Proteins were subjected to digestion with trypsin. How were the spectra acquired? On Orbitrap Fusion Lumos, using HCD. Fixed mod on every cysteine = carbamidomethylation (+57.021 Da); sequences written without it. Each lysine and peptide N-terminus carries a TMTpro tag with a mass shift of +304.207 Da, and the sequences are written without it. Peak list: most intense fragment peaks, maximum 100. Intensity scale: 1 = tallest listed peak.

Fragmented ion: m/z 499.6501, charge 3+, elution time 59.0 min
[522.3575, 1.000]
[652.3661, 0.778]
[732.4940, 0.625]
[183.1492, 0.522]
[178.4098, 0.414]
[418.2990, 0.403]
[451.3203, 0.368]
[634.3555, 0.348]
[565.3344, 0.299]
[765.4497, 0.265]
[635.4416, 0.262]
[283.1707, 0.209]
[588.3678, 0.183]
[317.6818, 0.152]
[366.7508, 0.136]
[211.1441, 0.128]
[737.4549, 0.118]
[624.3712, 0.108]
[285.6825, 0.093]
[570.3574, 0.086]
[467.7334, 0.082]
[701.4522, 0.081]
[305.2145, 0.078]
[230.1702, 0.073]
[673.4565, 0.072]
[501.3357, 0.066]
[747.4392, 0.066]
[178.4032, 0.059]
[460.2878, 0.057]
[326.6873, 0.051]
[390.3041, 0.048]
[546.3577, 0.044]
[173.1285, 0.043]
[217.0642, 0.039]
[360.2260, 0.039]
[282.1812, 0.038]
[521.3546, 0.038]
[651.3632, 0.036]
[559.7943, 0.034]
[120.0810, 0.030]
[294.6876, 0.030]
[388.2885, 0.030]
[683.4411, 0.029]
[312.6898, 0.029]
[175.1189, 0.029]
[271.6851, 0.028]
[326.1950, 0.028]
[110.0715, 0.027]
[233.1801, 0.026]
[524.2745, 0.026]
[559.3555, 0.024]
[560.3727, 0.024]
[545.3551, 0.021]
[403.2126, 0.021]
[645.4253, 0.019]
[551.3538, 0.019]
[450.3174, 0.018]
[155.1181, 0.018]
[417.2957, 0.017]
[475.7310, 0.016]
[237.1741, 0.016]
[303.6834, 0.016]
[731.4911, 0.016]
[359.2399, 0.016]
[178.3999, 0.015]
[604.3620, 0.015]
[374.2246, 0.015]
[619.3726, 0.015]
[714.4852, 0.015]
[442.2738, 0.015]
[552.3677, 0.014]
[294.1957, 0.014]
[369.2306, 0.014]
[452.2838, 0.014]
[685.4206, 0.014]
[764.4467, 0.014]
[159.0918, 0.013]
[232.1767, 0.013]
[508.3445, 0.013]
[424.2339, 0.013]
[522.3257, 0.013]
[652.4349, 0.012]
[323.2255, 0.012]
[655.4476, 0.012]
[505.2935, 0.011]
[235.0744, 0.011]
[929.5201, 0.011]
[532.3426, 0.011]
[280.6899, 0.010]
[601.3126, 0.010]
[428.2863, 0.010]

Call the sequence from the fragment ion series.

At charge 3+, a precursor m/z of 499.6501 gives a neutral mass of 1495.928 Da.

The y-ion series, read from the C-terminus, with a start of 19.018 (water plus a proton):
y1 451.3203: +432.3025 = K(+304.21)
y2 522.3575: +71.0372 = A
y3 635.4416: +113.0841 = L/I
y4 732.4940: +97.0524 = P
Delta mass, final y ion to intact peptide (MH+): 764.44 = a gap of unknown composition

Beginning at a proton (1.007), read the b ions from the N-terminus:
b1 418.2990: +417.2917 = L/I with the terminal +304.21
b2 565.3344: +147.0354 = M(+15.99)
b3 652.3661: +87.0317 = S
b4 765.4497: +113.0836 = L/I

The assignment is LM(ox)SLPIAK, and calculation gives its mass as 1495.929 Da. Note that the steps do not separate L from I.

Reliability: secure, 99%
Interpreted peaks: int(LP-CO) at 183.1492, int(LP) at 211.1441, int(M(ox)S-H2O) at 217.0642, int(M(ox)S) at 235.0744, int(PIA) at 282.1812, tag ion at 305.2145, y(4)^2 at 366.7508, a(1) at 390.3041, b(1) at 418.2990, y(1) at 451.3203, b(2)-CH4SO at 501.3357, y(2) at 522.3575, b(2) at 565.3344, b(3)-CH4SO at 588.3678, a(3) at 624.3712, b(3)-H2O at 634.3555, y(3) at 635.4416, b(3) at 652.3661, b(4)-CH4SO at 701.4522, y(4)-H2O at 714.4852, y(4) at 732.4940, a(4) at 737.4549, b(4)-H2O at 747.4392, b(4) at 765.4497